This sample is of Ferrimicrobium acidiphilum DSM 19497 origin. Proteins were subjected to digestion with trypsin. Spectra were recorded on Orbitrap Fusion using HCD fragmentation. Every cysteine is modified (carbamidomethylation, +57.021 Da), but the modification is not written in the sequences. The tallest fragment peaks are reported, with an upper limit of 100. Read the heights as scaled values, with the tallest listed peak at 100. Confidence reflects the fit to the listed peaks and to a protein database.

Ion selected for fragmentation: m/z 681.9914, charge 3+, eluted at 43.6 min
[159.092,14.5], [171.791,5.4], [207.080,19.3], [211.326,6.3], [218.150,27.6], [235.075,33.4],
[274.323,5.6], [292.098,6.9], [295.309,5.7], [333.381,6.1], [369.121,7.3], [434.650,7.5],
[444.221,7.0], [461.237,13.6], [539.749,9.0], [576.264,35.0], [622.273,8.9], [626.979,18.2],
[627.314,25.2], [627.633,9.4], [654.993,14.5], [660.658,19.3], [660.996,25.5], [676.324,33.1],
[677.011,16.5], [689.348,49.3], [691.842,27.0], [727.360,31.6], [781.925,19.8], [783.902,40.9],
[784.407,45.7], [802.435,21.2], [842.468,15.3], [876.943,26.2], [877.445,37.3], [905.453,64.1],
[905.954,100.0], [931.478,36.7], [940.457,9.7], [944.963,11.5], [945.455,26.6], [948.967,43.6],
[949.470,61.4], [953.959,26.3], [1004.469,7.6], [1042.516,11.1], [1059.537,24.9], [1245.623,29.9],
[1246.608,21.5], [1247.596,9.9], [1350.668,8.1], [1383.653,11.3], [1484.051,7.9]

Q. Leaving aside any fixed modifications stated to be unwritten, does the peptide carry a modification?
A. Yes. To be listed: oxidation on M1.

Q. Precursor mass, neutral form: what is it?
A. Evaluating 3 × (m/z − 1.00728) gives 2042.952 Da.

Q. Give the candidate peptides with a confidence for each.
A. M[Oxidation]SGWLAHWQELLDQDAK (prob. 0.99)

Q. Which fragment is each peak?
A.
218.150  y2
461.237  y4
576.264  y5
689.348  y6
802.435  y7
931.478  y8
1059.537  y9
1245.623  y10
691.842  y11++
727.360  y12++
783.902  y13++
876.943  y14++
905.453  y15++
948.967  y16++
235.075  b2
292.098  b3
1042.516  y9-NH3
940.457  y16-NH3++
207.080  a2
660.658  p-CH4SO+++
676.324  p-NH3+++
159.092  immonium W
660.996  p-CH4SO+++ isotope
784.407  y13++ isotope
877.445  y14++ isotope
905.954  y15++ isotope
949.470  y16++ isotope

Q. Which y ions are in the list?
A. y2, y4, y5, y6, y7, y8, y9, y10, y11, y12, y13, y14, y15 and y16.

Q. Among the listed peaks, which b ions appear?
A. b2 and b3.

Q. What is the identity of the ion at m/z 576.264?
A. The annotation at m/z 576.264 is y5, which stands for the last 5 residues (DQDAK), charge 1+.

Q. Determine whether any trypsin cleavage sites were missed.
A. No site was missed.